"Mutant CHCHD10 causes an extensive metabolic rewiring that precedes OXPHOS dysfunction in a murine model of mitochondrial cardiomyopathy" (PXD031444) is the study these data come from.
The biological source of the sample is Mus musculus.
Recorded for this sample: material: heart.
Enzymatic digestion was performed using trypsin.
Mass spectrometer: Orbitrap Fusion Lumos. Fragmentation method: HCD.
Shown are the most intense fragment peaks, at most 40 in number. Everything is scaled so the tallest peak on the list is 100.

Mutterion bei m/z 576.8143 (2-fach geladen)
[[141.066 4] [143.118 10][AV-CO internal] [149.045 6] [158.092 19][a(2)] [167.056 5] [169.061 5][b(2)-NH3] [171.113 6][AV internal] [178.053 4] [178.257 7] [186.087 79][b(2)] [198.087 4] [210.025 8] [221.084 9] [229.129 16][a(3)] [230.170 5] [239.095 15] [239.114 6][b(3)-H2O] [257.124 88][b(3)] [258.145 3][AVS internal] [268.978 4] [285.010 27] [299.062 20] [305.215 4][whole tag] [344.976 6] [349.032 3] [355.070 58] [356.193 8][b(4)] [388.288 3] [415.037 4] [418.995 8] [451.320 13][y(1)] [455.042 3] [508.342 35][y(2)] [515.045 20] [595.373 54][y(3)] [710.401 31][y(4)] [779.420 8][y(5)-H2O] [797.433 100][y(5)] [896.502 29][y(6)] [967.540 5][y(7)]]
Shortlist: {"NAAVSDSGK(tmtpro)": "very strong"}
Elemental formula: C41[13C]7H82N12[15N]2O18
Mass error: +2.9 ppm
Bond coverage: 7 of 8
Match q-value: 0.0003
Protein: Titin (Ttn, A2ASS6)
Measured neutral mass: 1151.614 Da